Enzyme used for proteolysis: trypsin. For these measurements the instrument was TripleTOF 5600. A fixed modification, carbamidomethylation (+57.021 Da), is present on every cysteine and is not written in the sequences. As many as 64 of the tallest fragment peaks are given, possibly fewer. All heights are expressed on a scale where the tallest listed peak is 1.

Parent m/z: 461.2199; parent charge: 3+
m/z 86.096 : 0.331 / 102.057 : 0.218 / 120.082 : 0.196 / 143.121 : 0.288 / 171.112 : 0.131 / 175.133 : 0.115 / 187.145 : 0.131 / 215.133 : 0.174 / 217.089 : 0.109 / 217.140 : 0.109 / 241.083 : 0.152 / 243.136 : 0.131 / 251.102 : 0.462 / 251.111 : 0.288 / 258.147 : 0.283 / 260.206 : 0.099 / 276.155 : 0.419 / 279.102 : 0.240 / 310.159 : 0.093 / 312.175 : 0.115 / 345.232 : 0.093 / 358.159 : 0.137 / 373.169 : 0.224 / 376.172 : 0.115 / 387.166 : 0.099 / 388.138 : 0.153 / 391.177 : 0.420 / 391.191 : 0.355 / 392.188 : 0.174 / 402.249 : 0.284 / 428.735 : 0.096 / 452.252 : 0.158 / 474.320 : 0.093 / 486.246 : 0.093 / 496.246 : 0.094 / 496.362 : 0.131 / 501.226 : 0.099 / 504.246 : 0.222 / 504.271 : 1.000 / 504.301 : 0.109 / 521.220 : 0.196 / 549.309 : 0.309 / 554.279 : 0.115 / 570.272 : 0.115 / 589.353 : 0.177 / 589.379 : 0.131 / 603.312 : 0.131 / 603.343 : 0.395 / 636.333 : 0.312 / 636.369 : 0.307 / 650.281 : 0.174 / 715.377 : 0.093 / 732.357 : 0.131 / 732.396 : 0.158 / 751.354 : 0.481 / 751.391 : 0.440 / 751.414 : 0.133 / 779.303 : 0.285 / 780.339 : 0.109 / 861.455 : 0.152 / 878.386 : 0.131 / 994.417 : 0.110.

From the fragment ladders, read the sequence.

With m/z 461.2199 and charge 3+, the precursor has a neutral mass of 1380.638 Da.

y ions read from the C-terminal end; the starting point is water plus a proton (19.018):
y2 276.155: +257.137 = perhaps E + K, or R + T (order unknown)
y3 391.177: +115.022 = D
y4 504.271: +113.094 = L/I
y5 603.343: +99.072 = V
y6 732.396: +129.053 = E
From the final y ion to the whole peptide (MH+): 649.25 = an unassigned stretch

b ions read from the N-terminal end; the starting point is a proton (1.007):
b2 279.102: +278.095 = perhaps D + Y, or F + M, or M + M(+15.99) (order unknown)
b3 392.188: +113.086 = L/I
b4 521.220: +129.032 = E
b5 650.281: +129.061 = E
b7 878.386: +228.105 = perhaps D + L/I, or E + V, or M + P, or N + N (order unknown)

So far the sequence reads (278.095 Da)LEEEVLD(257.137 Da), with masses in place of the unread parts. I and L are not distinguished.

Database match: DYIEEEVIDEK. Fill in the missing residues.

- DY: calculated 278.090, observed 278.095
- EK: calculated 257.138, observed 257.137
Peptide mass: 1380.630 Da (calculated).

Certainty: 99%
What each peak is: 86.096 = L/I immonium | 102.057 = E immonium | 251.102 = a2 | 258.147 = y2-H2O | 276.155 = y2 | 279.102 = b2 | 373.169 = y3-H2O | 388.138 = internal-EEE | 391.177 = y3 | 392.188 = b3 | 501.226 = internal-IEEE | 504.271 = y4 | 521.220 = b4 | 603.343 = y5 | 650.281 = b5 | 732.396 = y6 | 779.303 = b6 | 878.386 = b7